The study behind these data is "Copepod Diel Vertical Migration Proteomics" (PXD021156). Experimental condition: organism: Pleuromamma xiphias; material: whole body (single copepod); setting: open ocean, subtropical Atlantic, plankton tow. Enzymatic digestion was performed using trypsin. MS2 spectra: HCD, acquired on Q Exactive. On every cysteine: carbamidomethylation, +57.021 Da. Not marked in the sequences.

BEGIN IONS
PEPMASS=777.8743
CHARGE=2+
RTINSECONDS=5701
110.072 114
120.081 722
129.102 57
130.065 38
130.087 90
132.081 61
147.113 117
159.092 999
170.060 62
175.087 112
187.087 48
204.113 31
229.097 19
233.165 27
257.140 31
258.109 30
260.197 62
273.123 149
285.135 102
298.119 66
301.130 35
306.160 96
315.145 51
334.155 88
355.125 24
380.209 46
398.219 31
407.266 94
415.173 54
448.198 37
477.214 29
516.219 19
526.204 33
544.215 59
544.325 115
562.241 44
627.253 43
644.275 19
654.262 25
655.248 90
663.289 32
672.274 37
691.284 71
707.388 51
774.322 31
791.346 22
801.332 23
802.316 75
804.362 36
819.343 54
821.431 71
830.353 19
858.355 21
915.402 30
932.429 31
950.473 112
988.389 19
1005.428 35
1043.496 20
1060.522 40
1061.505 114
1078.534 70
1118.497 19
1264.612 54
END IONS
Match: (+42.01)-TFWQENYHFIK
Match confidence: high, 99%
Molecular formula: C76H99N17O19
Calculated mass: 1553.7303 Da
Share of listed intensity explained: 74%
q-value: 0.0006
Peak annotations: 147.11 y1 +K, 260.20 y2 +I, 407.27 y3 +F, 544.33 y4 +H, 707.39 y5 +Y, 821.43 y6 +N, 950.47 y7 +E, 1078.53 y8 +Q, 1264.61 y9 +W, 477.21 b3 +(+42.01)-TFW, 129.10 y1-H2O, 130.09 y1-NH3, 1060.52 y8-H2O, 1061.51 y8-NH3, 273.12 b2-H2O, 830.35 b6-H2O, 257.14 internal-HF-CO, 258.11 internal-QE, 285.14 internal-HF, 301.13 internal-YH, 306.16 internal-FW-CO, 315.15 internal-WQ, 334.16 internal-FW, 398.22 internal-HFI, 415.17 internal-NYH, 448.20 internal-YHF, 544.22 internal-ENYH, 562.24 internal-NYHF, 110.07 imm H, 120.08 imm F, 159.09 imm W